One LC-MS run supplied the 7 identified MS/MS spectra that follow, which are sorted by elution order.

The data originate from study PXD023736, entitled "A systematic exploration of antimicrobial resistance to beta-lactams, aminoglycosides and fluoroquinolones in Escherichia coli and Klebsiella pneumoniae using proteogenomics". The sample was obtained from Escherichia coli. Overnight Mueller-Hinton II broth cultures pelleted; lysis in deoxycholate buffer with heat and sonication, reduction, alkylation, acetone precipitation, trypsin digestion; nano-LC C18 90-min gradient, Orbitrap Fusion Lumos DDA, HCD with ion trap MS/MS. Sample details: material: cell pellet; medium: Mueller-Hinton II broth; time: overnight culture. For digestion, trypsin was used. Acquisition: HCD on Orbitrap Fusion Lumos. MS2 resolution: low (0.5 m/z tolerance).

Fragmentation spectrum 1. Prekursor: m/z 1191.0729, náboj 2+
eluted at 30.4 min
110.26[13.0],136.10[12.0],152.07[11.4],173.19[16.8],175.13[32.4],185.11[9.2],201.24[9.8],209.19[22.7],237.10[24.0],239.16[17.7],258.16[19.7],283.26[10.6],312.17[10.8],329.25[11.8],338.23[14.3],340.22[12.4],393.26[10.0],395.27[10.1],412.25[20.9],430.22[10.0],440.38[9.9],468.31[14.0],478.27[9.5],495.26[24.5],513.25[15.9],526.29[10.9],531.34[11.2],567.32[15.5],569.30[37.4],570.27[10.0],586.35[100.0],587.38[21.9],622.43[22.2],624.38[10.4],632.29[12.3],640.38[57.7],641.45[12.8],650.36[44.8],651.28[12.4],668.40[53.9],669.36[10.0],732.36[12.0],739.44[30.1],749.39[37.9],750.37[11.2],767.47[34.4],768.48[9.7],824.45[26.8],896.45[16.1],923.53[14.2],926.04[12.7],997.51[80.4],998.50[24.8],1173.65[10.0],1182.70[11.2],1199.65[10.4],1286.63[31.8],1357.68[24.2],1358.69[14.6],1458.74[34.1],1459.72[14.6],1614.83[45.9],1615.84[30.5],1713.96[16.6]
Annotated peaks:
m/z 175.13: y1 +R
m/z 586.35: y5
m/z 749.39: y6 +Y
m/z 896.45: y7 +F
m/z 997.51: y8 +T
m/z 1199.65: y10 +SD
m/z 1286.63: y11 +S
m/z 1357.68: y12 +A
m/z 1458.74: y13 +T
m/z 1614.83: y15 +GV
m/z 1713.96: y16 +V
m/z 926.04: y17(2+) +H
m/z 201.24: b2 +SI
m/z 258.16: b3 +G
m/z 329.25: b4 +A
m/z 430.22: b5 +T
m/z 531.34: b6 +T
m/z 668.40: b7 +H
m/z 767.47: b8 +V
m/z 824.45: b9 +G
m/z 923.53: b10 +V
m/z 1182.70: b13 +TAS
m/z 569.30: y5-17
m/z 732.36: y6-17
m/z 312.17: b4-17
m/z 412.25: b5-18
m/z 513.25: b6-18
m/z 650.36: b7-18
m/z 173.19: a2
m/z 640.38: a7
m/z 739.44: a8
m/z 110.26: imm. H
m/z 136.10: imm. Y
m/z 570.27: y5-17 13C
m/z 587.38: y5 13C
m/z 651.28: b7-18 13C
m/z 669.36: b7 13C
m/z 750.37: y6 13C
m/z 768.48: b8 13C
m/z 998.50: y8 13C
m/z 1358.69: y12 13C
m/z 1459.72: y13 13C
m/z 1615.84: y15 13C
Suggested sequence: SIGATTHVGVTASSDTFYPGQER (near certain)
Precursor neutral mass: 2380.131 Da

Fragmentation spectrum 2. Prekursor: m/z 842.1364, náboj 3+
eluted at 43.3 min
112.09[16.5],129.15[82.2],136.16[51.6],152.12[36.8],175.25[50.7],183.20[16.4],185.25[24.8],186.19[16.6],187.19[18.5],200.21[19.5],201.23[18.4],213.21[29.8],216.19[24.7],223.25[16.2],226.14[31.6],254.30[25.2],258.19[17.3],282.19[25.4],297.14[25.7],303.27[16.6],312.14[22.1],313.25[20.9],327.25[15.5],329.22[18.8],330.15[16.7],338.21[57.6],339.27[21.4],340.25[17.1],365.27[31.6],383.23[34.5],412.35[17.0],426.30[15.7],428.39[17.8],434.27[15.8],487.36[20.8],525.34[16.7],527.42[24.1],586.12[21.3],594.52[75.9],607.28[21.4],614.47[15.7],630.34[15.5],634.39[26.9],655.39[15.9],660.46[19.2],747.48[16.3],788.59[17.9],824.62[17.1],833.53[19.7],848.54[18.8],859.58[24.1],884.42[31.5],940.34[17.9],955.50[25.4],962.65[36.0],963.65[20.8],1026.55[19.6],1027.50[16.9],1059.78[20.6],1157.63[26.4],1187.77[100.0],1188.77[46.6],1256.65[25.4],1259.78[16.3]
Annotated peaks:
m/z 175.25: y1 +R
m/z 660.46: y6
m/z 788.59: y7 +Q
m/z 859.58: y8 +A
m/z 1059.78: y10 +TV
m/z 1259.78: y12 +AE
m/z 630.34: y12(2+)
m/z 940.34: y18(2+)
m/z 833.53: b15(2+)
m/z 824.62: b15-18(2+)
Suggested sequence: KLFKEPGVQHTAETVAQALTISR (very likely)
Precursor neutral mass: 2523.387 Da

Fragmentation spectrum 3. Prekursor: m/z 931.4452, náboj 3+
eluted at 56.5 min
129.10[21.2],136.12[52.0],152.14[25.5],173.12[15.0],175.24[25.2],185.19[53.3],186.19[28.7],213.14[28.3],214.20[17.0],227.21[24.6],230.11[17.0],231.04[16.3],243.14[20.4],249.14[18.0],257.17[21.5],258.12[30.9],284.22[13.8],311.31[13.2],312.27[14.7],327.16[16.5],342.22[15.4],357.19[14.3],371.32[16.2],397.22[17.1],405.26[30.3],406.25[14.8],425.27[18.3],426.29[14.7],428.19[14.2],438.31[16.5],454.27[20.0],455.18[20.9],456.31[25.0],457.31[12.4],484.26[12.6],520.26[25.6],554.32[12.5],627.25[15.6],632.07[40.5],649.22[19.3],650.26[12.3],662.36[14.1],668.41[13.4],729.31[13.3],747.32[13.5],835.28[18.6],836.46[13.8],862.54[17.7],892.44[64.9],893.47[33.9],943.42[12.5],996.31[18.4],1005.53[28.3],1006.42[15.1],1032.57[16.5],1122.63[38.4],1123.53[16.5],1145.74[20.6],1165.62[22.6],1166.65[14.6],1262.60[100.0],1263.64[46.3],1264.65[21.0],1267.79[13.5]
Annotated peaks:
m/z 175.24: y1 +R
m/z 405.26: y3 +TE
m/z 520.26: y4 +D
m/z 835.28: y6 +WE
m/z 892.44: y7 +G
m/z 1005.53: y8 +L
m/z 1165.62: y9 +C[+57.0215]
m/z 1262.60: y10 +P
m/z 632.07: y10(2+)
m/z 213.14: b2 +IV
m/z 327.16: b4 +GG
m/z 455.18: b5 +Q
m/z 438.31: b5-17
m/z 185.19: a2
m/z 649.22: y5 or b13-18(2+)
m/z 136.12: imm. Y
m/z 893.47: y7 13C
m/z 1006.42: y8 13C
m/z 1166.65: y9 13C
m/z 1263.64: y10 13C
Suggested sequence: IVGGQPLTYGQSITDPC[+57.0215]LGWEDTER (near certain)
Precursor neutral mass: 2791.314 Da

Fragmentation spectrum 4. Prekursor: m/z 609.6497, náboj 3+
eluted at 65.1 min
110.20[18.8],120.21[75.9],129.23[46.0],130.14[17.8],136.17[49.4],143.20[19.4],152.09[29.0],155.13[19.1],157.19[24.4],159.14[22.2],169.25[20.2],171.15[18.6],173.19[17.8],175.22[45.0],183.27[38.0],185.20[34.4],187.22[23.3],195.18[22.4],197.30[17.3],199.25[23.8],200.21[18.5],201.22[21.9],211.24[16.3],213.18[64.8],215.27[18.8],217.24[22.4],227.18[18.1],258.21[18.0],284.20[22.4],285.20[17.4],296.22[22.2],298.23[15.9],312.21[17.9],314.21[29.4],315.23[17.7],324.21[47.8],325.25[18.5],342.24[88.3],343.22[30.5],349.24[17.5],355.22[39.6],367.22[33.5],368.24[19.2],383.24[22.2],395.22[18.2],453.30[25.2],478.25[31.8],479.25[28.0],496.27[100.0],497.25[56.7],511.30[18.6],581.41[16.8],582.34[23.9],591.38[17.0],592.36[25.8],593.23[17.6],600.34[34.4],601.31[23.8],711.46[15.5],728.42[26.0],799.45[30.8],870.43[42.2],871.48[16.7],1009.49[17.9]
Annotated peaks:
m/z 175.22: y1 +R
m/z 453.30: y3 +YD
m/z 227.18: y3(2+)
m/z 600.34: y4 +F
m/z 728.42: y5 +Q
m/z 799.45: y6 +A
m/z 870.43: y7 +A
m/z 159.14: b2 +AS
m/z 157.19: y1-18
m/z 582.34: y4-18
m/z 120.21: imm. F
m/z 136.17: imm. Y
m/z 871.48: y7 13C
Suggested sequence: ASSGLIVDTLAAQFYDR (very likely)
Precursor neutral mass: 1825.927 Da

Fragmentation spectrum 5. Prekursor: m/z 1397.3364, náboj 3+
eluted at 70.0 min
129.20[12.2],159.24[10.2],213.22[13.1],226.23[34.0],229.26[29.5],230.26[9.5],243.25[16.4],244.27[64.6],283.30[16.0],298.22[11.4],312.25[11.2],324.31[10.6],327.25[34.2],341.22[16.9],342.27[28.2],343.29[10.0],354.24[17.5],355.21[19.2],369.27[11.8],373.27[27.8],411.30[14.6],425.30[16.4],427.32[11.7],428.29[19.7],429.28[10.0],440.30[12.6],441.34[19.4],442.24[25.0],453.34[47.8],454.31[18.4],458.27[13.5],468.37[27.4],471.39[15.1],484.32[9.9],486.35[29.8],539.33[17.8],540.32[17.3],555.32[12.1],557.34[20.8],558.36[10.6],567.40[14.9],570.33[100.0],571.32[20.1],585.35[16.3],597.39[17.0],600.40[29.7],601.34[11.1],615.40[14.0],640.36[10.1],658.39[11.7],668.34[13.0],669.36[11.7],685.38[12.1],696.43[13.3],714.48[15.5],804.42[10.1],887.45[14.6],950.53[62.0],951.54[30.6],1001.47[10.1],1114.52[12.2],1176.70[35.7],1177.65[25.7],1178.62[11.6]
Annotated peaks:
m/z 539.33: y4
m/z 668.34: y5 +E
m/z 427.32: y7(2+) +GK
m/z 950.53: y8 +P
m/z 1176.70: y10 +PE
m/z 244.27: b3 +GSV
m/z 373.27: b4 +E
m/z 486.35: b5 +L
m/z 585.35: b6 +V
m/z 714.48: b7 +E
m/z 570.33: b11(2+)
m/z 129.20: y1-18
m/z 226.23: b3-18
m/z 355.21: b4-18
m/z 468.37: b5-18
m/z 567.40: b6-18
m/z 696.43: b7-18
m/z 159.24: imm. W
m/z 951.54: y8 13C
m/z 1177.65: y10 13C
Suggested sequence: GSVELVEIPTNDETNDNIVAYWTPDQLPEPGKEMNFK (very likely)
Precursor neutral mass: 4188.987 Da

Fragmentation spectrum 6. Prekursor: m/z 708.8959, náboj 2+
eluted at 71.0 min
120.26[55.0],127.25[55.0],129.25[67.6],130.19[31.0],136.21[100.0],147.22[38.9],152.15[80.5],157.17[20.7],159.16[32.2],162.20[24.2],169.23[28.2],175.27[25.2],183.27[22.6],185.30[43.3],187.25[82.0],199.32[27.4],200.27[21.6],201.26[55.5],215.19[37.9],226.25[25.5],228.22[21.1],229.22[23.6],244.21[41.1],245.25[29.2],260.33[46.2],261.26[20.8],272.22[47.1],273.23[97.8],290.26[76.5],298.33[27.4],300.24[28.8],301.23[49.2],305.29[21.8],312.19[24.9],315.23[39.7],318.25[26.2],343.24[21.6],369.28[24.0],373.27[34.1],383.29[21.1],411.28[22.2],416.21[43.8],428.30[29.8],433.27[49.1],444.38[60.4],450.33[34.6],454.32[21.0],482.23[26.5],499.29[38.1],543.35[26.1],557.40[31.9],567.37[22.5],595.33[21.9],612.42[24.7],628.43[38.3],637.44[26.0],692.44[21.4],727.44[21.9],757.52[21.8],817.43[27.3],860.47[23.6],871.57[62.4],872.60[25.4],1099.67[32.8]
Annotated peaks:
m/z 175.27: y1 +R
m/z 433.27: y4 +SGN
m/z 444.38: b4
m/z 871.57: b9
m/z 157.17: y1-18
m/z 199.32: b2-17
Suggested sequence: KSDLTVGAVLSGNR (very likely)
Precursor neutral mass: 1415.777 Da

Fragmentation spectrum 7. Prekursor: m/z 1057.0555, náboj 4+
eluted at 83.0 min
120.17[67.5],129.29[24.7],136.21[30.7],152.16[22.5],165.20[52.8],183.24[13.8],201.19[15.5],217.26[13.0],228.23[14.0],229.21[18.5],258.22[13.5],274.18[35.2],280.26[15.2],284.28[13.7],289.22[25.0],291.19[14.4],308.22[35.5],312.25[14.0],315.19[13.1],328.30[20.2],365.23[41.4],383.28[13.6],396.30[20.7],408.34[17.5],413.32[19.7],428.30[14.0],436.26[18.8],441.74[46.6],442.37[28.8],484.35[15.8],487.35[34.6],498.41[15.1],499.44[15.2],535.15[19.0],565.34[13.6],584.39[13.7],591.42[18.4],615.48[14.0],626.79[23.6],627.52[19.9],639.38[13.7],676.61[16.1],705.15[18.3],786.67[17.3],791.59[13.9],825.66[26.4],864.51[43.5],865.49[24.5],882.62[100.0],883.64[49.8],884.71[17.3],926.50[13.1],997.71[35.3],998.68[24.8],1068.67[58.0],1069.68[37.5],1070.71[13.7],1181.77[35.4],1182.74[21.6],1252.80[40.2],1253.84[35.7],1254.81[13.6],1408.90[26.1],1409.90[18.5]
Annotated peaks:
m/z 487.35: y5
m/z 615.48: y6 +K
m/z 825.66: y8 +PL
m/z 882.62: y9 +G
m/z 441.74: y9(2+)
m/z 997.71: y10 +D
m/z 499.44: y10(2+)
m/z 1068.67: y11 +A
m/z 535.15: y11(2+)
m/z 1181.77: y12 +I
m/z 591.42: y12(2+)
m/z 1252.80: y13 +A
m/z 676.61: y14(2+) +V
m/z 1408.90: y15 +G
m/z 705.15: y15(2+)
m/z 786.67: y16(2+) +Y
m/z 365.23: b3 +FC[+57.0215]G
m/z 183.24: b3(2+)
m/z 436.26: b4 +A
m/z 565.34: b5 +E
m/z 228.23: y2-18
m/z 229.21: y2-17
m/z 864.51: y9-18
m/z 280.26: a2
m/z 308.22: b2 or y6(2+)
m/z 413.32: y4-17 or y8(2+)
m/z 120.17: imm. F
m/z 136.21: imm. Y
m/z 865.49: y9-18 13C
m/z 883.64: y9 13C
m/z 998.68: y10 13C
m/z 1069.68: y11 13C
m/z 1182.74: y12 13C
m/z 1253.84: y13 13C
m/z 1409.90: y15 13C
Suggested sequence: FC[+57.0215]GAEGLNNVITLSTFRNAEFLQAYGVAIADGPLKGLAAR (very likely)
Precursor neutral mass: 4224.193 Da